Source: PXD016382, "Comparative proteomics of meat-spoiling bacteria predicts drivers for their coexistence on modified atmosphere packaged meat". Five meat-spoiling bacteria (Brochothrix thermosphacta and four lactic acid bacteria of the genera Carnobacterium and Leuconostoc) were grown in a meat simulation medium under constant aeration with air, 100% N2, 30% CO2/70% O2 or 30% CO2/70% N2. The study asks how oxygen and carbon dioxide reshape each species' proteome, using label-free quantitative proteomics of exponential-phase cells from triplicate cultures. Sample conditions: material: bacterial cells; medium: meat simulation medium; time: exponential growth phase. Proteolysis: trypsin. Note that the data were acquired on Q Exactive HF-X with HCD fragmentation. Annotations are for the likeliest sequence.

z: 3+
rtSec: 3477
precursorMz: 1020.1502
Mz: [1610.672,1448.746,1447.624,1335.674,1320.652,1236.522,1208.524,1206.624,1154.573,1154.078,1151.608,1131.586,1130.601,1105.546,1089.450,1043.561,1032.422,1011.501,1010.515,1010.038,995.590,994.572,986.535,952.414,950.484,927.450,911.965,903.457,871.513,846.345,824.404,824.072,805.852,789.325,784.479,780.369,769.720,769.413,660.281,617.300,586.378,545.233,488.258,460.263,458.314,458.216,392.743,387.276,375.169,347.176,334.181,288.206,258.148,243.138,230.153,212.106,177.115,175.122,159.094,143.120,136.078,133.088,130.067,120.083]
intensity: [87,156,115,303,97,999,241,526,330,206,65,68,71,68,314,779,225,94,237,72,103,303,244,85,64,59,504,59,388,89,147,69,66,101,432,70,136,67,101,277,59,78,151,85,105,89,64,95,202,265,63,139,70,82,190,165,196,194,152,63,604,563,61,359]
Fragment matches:
- 175.122: y1+ +R
- 288.206: y2+ +I
- 387.276: y3+ +V
- 458.314: y4+ +A
- 586.378: y5+ +Q
- 784.479: y7+ +PT
- 392.743: y7++
- 871.513: y8+ +S
- 986.535: y9+ +D
- 1043.561: y10+ +G
- 1206.624: y11+ +Y
- 1335.674: y12+ +E
- 1448.746: y13+ +L
- 911.965: y17++
- 458.216: b3+ +RWD
- 660.281: b5+ +SD
- 789.325: b6+ +E
- 846.345: b7+ +G
- 1032.422: b8+ +W
- 1089.450: b9+ +G
- 545.233: b9++
- 1236.522: b10+ +F
- 1447.624: b13+ +PGG
- 1610.672: b14+ +Y
- 805.852: b14++
- 903.457: y17-NH3++
- 1208.524: a10+
- 212.106: internal-PGG
- 243.138: internal-LE
- 334.181: internal-GYL
- 375.169: internal-PGGY
- 488.258: internal-PGGYL
- 617.300: internal-PGGYLE
- 120.083: imm. F
- 136.078: imm. Y
- 159.094: imm. W
Likeliest peptide: RWDSDEGWGFPGGYLEYGDSPTQAVIR
Reliability: 99%
Not ruled out: -
Mods: none
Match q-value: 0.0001
Taxon: Leuconostoc gasicomitatum
Stretches of unproven order: R1-D3, S4-D5, P11-G13, P21-T22